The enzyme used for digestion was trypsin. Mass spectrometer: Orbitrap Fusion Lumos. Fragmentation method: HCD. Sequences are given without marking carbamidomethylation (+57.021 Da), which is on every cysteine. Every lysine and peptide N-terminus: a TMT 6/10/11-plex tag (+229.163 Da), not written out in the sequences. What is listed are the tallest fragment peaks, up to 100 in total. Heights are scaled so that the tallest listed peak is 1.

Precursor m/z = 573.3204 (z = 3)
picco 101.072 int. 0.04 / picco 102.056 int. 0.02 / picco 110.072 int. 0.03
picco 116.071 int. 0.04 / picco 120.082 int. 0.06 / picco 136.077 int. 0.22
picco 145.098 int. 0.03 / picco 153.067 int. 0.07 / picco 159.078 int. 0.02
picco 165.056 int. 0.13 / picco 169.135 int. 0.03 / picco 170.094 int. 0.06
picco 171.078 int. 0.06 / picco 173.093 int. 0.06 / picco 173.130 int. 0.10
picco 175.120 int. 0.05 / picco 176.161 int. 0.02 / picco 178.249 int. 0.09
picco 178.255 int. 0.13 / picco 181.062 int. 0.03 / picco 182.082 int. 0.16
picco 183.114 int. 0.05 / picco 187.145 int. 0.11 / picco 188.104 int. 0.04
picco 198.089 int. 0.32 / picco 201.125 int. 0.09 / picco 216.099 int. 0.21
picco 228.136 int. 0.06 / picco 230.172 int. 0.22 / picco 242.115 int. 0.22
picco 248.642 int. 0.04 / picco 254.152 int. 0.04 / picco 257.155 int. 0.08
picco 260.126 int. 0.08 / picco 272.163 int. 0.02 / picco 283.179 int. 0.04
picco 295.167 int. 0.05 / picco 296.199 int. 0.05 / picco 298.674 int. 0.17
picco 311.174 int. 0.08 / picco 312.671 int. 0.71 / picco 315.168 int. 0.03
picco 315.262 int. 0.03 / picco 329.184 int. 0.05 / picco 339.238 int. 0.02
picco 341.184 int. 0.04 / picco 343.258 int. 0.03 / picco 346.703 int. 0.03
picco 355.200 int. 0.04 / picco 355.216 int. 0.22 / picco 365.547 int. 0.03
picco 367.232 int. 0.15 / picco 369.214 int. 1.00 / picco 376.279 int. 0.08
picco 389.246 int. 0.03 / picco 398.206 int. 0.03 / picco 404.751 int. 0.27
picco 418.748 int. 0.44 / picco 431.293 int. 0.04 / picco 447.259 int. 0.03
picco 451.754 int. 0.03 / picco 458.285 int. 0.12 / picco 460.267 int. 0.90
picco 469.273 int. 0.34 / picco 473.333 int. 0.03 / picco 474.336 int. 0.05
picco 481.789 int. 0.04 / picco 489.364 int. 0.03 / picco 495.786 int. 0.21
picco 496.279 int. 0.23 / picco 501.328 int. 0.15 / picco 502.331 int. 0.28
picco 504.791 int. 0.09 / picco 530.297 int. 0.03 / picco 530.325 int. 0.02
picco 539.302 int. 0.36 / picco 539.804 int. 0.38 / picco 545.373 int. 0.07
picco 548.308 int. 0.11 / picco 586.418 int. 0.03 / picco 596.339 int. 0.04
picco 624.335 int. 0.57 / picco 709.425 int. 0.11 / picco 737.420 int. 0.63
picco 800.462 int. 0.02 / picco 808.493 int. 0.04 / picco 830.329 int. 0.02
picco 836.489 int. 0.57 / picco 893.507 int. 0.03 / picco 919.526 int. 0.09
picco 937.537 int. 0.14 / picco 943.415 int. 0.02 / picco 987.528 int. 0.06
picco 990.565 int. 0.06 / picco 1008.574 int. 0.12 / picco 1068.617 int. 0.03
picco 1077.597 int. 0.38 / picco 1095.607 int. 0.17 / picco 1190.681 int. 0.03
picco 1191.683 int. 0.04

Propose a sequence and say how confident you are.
{"HEQLVTASINTIY": "99%"}

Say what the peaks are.
ion	m/z
imm Q	101.072
imm E	102.056
imm H	110.072
imm Y	136.077
int TA-CO	145.098
int AS	159.078
int TA	173.093
int VT-CO	173.130
y1+	182.082
int VT-H2O	183.114
int NT-CO	188.104
int NT-H2O	198.089
int VT	201.125
int NT	216.099
int IN	228.136
whole tag	230.172
int TAS-H2O	242.115
b2++	248.642
int VTA-H2O	254.152
int TAS	260.126
int VTA	272.163
y2+	295.167
int INT-H2O	311.174
b3++	312.671
int SIN	315.168
int INT	329.184
a1+	339.238
y10+++	365.547
b1+	367.232
b4++	369.214
b5++	418.748
b6-H2O++	460.267
b6++	469.273
b7-H2O++	495.786
b2+	496.279
b7++	504.791
b8-H2O++	539.302
b8-H2O++ isotope	539.804
b8++	548.308
a3+	596.339
b3+	624.335
a4+	709.425
b4+	737.420
a5+	808.493
b5+	836.489
b6-H2O+	919.526
b6+	937.537
b7-H2O+	990.565
b7+	1008.574
b8-H2O+	1077.597
b8+	1095.607
b9-H2O+	1190.681
b9-H2O+ isotope	1191.683